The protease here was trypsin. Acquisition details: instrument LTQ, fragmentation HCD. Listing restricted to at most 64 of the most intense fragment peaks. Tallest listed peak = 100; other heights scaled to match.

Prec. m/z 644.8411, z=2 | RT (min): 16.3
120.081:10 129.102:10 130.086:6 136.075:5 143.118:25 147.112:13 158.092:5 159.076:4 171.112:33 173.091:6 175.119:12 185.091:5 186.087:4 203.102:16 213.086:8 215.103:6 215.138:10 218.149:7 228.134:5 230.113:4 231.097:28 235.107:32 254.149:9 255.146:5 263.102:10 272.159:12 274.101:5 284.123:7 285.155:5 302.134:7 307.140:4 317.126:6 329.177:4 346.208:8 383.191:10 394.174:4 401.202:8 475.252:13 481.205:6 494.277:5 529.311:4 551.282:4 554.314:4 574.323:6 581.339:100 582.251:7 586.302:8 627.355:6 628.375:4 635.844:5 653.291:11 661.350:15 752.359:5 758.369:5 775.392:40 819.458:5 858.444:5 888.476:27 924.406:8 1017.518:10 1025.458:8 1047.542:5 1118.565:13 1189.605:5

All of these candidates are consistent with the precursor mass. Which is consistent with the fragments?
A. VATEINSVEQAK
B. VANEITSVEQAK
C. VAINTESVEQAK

Select A (VATEINSVEQAK).

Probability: 99%
Labelled peaks:
  147.11 y1
  218.15 y2
  346.21 y3
  475.25 y4
  574.32 y5
  661.35 y6
  775.39 y7
  888.48 y8
  1017.52 y9
  1118.57 y10
  1189.61 y11
  171.11 b2
  272.16 b3
  401.20 b4
  129.10 y1-H2O
  130.09 y1-NH3
  758.37 y7-NH3
  586.30 y11-H2O++
  254.15 b3-H2O
  383.19 b4-H2O
  143.12 a2
  173.09 int AT
  203.10 int TE-CO
  213.09 int TE-H2O
  228.13 int IN
  231.10 int TE
  284.12 int ATE-H2O
  302.13 int ATE